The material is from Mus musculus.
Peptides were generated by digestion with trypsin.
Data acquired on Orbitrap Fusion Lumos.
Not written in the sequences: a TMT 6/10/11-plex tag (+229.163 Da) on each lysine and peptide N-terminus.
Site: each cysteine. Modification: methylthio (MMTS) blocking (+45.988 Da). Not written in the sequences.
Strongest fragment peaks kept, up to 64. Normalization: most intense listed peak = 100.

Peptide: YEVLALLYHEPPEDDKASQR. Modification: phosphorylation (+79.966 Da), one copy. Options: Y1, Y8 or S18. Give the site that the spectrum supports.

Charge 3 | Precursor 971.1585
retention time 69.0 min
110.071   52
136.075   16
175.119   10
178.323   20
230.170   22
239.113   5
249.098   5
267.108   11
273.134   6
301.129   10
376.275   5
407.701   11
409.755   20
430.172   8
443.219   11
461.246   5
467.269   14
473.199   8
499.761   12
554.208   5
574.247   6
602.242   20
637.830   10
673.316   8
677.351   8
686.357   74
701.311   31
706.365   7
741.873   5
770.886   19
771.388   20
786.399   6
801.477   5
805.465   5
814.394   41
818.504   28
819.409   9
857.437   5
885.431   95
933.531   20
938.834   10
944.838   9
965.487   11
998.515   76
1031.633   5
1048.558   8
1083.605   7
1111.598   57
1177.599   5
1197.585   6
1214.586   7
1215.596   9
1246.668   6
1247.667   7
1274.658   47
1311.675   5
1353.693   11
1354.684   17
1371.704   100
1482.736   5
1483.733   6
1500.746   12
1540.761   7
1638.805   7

Modification at Y1 explains b5 at 885.431, b6 at 998.515 and b7 at 1111.598; modification at Y8 does not. ion(s): y10++ at 686.357, b5 at 885.431 and y10 at 1371.704 | fits: Y1 | does not fit: S18. Site assignment: Y1 (Y(+79.97)EVLALLYHEPPEDDKASQR).

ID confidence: 0.99
Ion assignments: 110.071: H immonium; 136.075: Y immonium; 175.119: y1; 230.170: cleaved tag; 239.113: int. HE-CO; 249.098: int. HE-H2O; 267.108: int. HE; 273.134: int. YH-CO; 301.129: int. YH; 409.755: y5++; 430.172: int. YHE; 461.246: y4; 467.269: y6++; 473.199: b1; 554.208: int. PPEDD; 574.247: a2; 602.242: b2; 637.830: y9++; 673.316: a3; 677.351: y10-H2O++; 686.357: y10++; 701.311: b3; 706.365: b9++; 741.873: y11-H2O++; 770.886: b10++; 771.388: b10++ M+1; 786.399: a4; 801.477: y5-NH3; 814.394: b4; 818.504: y5; 819.409: b11++; 857.437: a5; 885.431: b5; 933.531: y6; 965.487: prec-NH3+++; 998.515: b6; 1048.558: y7; 1083.605: a7; 1111.598: b7; 1177.599: y8; 1246.668: a8; 1247.667: a8 M+1; 1274.658: b8; 1353.693: y10-H2O; 1354.684: y10-NH3; 1371.704: y10; 1482.736: y11-H2O; 1483.733: y11-NH3; 1500.746: y11; 1540.761: b10